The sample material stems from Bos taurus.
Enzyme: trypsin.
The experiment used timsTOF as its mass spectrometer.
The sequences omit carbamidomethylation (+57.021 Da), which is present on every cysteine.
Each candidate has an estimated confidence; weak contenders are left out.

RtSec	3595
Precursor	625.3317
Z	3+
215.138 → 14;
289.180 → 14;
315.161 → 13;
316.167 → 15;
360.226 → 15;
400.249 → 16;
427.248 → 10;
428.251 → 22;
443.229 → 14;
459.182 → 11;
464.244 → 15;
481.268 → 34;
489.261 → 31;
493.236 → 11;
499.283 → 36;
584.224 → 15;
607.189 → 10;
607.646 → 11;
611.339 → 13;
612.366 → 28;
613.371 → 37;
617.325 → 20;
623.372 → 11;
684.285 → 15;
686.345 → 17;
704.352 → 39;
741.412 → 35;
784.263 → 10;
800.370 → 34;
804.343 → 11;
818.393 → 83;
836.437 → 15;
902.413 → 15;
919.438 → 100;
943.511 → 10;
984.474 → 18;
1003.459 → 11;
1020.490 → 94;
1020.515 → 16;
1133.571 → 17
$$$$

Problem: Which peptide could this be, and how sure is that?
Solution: {"SVQLAIEITTNSQEAAAK": "high, 99%"}

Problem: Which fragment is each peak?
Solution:
- 215.138: internal IT
- 289.180: y(3)
- 315.161: b(3)
- 360.226: y(4)
- 400.249: a(4)
- 427.248: internal LAIE
- 428.251: b(4)
- 459.182: internal NSQE
- 481.268: b(5)-H2O
- 489.261: y(5)
- 499.283: b(5)
- 612.366: b(6)
- 617.325: y(6)
- 686.345: y(7)-H2O
- 704.352: y(7)
- 741.412: b(7)
- 800.370: y(8)-H2O
- 818.393: y(8)
- 902.413: y(9)-NH3
- 919.438: y(9)
- 1003.459: y(10)-NH3
- 1020.490: y(10)
- 1133.571: y(11)

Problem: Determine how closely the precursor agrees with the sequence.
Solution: -3.2 ppm, based on a calculated m/z of 625.3337.

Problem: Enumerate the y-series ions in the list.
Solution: y3, y4, y5, y6, y7, y8, y9, y10 and y11.

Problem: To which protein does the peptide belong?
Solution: Major vault protein (MVP, A0A3Q1MFD0), residues 632 to 649.

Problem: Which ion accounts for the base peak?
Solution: Peak m/z 919.438 -> y(9): the last 9 residues (TNSQEAAAK), charge 1+.